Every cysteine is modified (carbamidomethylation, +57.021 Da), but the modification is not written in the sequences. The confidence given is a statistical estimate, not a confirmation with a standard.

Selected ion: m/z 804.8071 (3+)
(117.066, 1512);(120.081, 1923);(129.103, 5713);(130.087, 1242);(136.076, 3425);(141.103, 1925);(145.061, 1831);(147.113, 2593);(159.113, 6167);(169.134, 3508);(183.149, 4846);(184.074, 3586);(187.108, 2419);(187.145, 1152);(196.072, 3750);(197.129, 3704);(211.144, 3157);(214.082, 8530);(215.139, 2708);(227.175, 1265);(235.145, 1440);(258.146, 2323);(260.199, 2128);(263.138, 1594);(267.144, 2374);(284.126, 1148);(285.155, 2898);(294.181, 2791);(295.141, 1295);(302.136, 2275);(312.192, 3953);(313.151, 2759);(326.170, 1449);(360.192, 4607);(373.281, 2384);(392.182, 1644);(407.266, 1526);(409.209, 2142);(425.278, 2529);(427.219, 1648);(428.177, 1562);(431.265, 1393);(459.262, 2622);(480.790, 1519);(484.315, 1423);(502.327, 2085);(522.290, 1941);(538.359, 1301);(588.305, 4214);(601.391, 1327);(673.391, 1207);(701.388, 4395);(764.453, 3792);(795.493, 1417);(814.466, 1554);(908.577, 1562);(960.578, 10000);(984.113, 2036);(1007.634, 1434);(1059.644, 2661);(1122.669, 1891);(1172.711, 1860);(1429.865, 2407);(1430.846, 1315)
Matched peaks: none made
Possible sequences: no peptide assigned

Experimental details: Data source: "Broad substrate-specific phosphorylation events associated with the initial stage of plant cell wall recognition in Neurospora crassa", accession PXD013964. Sample: Neurospora crassa. Digested with trypsin. Instrument of acquisition: Q Exactive.